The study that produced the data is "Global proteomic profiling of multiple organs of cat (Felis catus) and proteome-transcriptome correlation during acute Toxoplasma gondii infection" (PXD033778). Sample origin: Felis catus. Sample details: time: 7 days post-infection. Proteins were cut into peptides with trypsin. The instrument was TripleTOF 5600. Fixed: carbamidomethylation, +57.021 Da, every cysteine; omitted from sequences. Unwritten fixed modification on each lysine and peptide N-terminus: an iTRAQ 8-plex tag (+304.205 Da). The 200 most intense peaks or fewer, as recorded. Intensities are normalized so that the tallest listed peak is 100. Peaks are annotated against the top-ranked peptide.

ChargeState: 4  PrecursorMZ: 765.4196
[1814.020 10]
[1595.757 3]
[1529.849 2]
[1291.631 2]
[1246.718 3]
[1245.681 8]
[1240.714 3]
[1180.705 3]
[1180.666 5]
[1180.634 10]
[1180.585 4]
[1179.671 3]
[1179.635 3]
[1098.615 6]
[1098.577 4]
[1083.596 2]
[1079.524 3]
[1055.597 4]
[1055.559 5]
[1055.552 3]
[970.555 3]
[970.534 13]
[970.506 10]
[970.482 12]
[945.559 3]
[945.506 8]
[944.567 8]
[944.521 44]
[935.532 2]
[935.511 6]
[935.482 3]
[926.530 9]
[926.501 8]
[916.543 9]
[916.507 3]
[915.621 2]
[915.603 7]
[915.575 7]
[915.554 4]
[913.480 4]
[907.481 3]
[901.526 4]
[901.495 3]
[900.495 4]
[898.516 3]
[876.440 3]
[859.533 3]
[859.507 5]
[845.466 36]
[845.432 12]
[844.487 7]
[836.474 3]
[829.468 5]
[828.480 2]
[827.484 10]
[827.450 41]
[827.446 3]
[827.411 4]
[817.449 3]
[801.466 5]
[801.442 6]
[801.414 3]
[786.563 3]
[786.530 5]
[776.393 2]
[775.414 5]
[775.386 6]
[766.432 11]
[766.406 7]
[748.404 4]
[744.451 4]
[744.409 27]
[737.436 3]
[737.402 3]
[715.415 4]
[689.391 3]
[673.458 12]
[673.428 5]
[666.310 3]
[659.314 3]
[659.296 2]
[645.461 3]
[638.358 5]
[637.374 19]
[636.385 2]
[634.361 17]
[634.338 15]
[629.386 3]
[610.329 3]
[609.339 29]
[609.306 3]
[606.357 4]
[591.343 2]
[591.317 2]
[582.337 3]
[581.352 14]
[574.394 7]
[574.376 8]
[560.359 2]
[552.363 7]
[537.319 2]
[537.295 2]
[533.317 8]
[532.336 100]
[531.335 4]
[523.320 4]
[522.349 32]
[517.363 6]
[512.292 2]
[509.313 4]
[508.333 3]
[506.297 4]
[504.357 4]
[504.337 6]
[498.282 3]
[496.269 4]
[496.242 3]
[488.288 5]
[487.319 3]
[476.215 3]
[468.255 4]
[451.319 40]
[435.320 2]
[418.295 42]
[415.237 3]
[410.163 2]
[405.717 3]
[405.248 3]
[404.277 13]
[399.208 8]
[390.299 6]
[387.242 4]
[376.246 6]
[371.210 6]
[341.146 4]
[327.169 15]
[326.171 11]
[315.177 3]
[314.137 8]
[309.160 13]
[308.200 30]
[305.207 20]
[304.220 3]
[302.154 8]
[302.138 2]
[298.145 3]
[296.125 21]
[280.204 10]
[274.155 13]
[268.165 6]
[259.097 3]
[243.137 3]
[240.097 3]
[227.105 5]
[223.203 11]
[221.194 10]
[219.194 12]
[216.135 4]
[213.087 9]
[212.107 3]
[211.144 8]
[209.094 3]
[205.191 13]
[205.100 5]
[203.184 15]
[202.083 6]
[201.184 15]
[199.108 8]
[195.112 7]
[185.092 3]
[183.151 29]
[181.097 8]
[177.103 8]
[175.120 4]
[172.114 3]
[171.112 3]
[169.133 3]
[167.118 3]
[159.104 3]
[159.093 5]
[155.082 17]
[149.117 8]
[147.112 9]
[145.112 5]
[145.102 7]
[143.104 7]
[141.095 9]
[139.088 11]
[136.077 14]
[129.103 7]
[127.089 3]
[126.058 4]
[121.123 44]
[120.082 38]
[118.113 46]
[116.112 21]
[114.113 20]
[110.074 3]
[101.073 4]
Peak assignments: y1 (451.319), y2 (522.349), y3 (637.374), y5 (913.480), y6 (970.506), y7 (1083.596), y8 (1180.666), y14 (1814.020), y14 2+ (907.481), b1 (418.295), b2 (532.336), b3 (629.386), b4 (744.409), b5 (845.466), b6 (944.521), b8 (1098.615), b9 (1245.681), y4-H2O (748.404), y12-H2O 2+ (801.442), b5-H2O (827.450), b6-H2O (926.530), a1 (390.299), a2 (504.337), PIG internal (268.165), PPIP internal (405.248), PPIPT internal (506.297), PGFPPI internal (609.339), PIGFED internal (659.296), reporter (114.113), reporter (116.112), reporter (118.113), reporter (121.123)
Suggested sequence: LNPDTVPGFPPIPTQPIGFEDAK
Probability correct: 99%
Theoretical neutral mass: 3057.6636 Da
Mass error: -4.7 ppm
Bonds covered: 15 of 22
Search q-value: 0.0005
From protein: N-acetylated alpha-linked acidic dipeptidase like 1 (NAALADL1, A0ABI8AR90)
Species: Felis catus
Order not fixed by the main ion series: P7-G8, P10-Q15, F19-E20
Probable co-eluting peptide: VIGVLEPLDPENYTK [z=3] - b2 (517.363), y2 (552.363), b5 (786.530), y4 (829.468), b6 (915.575), y6 (1055.559)